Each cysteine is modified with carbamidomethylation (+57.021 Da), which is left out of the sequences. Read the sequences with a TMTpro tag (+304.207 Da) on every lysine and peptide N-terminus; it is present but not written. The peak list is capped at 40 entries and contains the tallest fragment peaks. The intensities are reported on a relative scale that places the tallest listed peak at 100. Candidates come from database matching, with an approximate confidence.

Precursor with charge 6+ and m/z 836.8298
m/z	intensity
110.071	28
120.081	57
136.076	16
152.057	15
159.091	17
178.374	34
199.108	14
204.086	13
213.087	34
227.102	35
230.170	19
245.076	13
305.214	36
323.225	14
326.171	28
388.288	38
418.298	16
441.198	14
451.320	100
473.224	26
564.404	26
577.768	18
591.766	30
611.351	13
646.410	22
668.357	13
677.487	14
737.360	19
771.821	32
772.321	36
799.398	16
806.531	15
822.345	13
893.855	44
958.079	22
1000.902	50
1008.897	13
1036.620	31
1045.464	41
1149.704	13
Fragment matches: 120.081 immonium F, 1000.902 b15 2+, 893.855 b13 2+, 1045.464 b6, 305.214 whole tag, 772.321 b11 2+ iso1, 771.821 b11 2+, 591.766 b7 2+, 326.171 internal-DLP, 110.071 immonium H, 473.224 y4, 799.398 b4, 441.198 internal-PEVD, 668.357 b3
Ranked matches:
  FSEMMDHMGGDEDVDLPEVDGADDDS[+79.9663]QDS[+79.9663]DDEKM[+15.9949]PDLE as its M+1 isotope 35%
  FSEMMDHMGGDEDVDLP[+15.9949]EVDGADDDS[+79.9663]QDS[+79.9663]DDEKMPDLE as its M+1 isotope 25%
  something unlisted 40%

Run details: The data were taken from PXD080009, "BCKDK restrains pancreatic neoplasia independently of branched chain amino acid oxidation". Source species: Mus musculus. Cleaved with trypsin. For these measurements the instrument was Orbitrap Fusion Lumos and fragmentation was done by HCD.